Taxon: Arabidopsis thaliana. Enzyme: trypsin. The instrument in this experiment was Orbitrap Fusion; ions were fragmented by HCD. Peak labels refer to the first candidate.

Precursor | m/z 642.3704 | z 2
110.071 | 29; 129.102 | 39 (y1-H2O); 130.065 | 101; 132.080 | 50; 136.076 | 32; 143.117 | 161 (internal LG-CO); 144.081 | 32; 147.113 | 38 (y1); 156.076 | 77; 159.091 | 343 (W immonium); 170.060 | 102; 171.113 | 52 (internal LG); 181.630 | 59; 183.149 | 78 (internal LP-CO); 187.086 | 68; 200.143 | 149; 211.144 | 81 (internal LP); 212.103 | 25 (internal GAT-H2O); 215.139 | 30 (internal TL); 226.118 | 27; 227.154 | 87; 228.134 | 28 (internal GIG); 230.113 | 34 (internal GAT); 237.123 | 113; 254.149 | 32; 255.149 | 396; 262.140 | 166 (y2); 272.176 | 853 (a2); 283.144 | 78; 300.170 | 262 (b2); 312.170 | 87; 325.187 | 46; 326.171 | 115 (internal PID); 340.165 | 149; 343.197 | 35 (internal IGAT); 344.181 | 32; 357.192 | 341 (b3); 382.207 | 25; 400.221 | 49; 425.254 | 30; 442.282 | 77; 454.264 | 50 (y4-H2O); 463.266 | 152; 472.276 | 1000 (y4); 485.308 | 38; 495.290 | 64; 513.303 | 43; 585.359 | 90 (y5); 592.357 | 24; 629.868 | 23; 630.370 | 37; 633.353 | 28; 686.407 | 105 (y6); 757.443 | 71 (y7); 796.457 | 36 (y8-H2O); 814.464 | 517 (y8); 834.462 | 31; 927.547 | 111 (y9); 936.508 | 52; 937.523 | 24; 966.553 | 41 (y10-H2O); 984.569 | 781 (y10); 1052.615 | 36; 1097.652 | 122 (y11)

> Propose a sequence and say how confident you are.
* WLGIGATLPIDK	0.99